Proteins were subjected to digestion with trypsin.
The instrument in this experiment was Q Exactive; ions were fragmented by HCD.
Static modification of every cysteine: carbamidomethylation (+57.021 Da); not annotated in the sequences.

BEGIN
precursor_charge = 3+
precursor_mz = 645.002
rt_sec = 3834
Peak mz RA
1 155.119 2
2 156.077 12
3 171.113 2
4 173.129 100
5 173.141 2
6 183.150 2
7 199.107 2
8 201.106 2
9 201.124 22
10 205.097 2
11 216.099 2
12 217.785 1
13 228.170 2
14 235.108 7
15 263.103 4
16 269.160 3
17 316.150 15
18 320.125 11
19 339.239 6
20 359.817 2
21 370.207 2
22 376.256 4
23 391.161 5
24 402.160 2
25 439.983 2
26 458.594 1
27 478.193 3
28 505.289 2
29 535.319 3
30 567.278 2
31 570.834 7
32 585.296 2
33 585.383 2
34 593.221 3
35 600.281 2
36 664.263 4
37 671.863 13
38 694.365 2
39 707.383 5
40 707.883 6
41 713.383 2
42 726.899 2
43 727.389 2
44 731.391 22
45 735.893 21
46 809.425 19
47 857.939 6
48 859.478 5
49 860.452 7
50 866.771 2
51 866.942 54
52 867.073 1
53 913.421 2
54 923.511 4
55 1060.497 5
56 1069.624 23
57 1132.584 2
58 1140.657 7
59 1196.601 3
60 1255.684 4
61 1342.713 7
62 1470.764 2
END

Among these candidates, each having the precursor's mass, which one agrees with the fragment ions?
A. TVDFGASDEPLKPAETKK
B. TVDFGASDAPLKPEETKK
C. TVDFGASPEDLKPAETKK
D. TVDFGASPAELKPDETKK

Answer: B, TVDFGASDAPLKPEETKK. Match counts for b and y ions: 14 for A, 18 for B, 12 for C and 12 for D.

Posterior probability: 99%
Assignments: 173.129 -> a2 | 201.124 -> b2 | 205.097 -> FG internal | 216.099 -> GAS internal | 235.108 -> DF-CO internal | 263.103 -> DF internal | 316.150 -> b3 | 320.125 -> DFG internal | 339.239 -> PLK internal | 376.256 -> y3 | 391.161 -> DFGA internal | 505.289 -> y4 | 535.319 -> y9²⁺ | 570.834 -> y10²⁺ | 671.863 -> y12²⁺ | 707.383 -> y13²⁺ | 707.883 -> y13²⁺ 13C | 713.383 -> y6-H2O | 727.389 -> y14-NH3²⁺ | 731.391 -> y6 | 735.893 -> y14²⁺ | 809.425 -> y15²⁺ | 857.939 -> y16-H2O²⁺ | 859.478 -> y7 | 866.942 -> y16²⁺ | 1069.624 -> y9 | 1140.657 -> y10 | 1255.684 -> y11 | 1342.713 -> y12 | 1470.764 -> y14